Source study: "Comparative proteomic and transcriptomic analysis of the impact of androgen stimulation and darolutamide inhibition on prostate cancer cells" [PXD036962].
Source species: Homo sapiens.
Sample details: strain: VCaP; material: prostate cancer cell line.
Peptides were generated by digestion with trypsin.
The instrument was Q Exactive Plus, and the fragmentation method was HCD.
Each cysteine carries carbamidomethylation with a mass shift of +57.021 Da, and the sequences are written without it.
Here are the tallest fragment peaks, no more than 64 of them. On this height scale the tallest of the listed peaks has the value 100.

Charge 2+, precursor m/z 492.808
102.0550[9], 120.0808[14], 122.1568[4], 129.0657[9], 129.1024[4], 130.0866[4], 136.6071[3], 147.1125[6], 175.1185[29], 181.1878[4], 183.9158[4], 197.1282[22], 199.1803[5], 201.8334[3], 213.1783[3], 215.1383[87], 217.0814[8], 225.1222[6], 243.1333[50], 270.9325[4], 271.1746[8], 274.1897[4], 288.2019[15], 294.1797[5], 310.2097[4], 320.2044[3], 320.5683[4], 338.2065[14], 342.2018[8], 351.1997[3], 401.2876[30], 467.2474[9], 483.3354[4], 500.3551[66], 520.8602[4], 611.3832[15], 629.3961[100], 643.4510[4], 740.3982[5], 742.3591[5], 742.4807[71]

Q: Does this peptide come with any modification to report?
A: No, nothing to report.

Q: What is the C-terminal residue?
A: R (arginine).

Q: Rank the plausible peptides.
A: EIIEVILR
Certainty: firm, 99%

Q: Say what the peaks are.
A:
| m/z | ion |
|---|---|
| 629.3961 | y5 |
| 215.1383 | a2 |
| 742.4807 | y6 |
| 500.3551 | y4 |
| 243.1333 | b2 |
| 401.2876 | y3 |
| 175.1185 | y1 |
| 288.2019 | y2 |
| 611.3832 | y5-H2O |
| 338.2065 | b3-H2O |
| 467.2474 | b4-H2O |
| 102.0550 | a1 |
| 342.2018 | int. IEV |
| 271.1746 | y2-NH3 |
| 225.1222 | b2-H2O |

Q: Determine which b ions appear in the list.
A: b2.

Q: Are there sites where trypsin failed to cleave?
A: No.

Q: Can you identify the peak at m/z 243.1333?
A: The peak at m/z 243.1333 is the ion b2, which here means the first 2 residues (EI), charge 1+.

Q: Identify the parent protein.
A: Ral GTPase-activating protein subunit alpha-2 (RALGAPA2, Q2PPJ7), residues 1559 to 1566.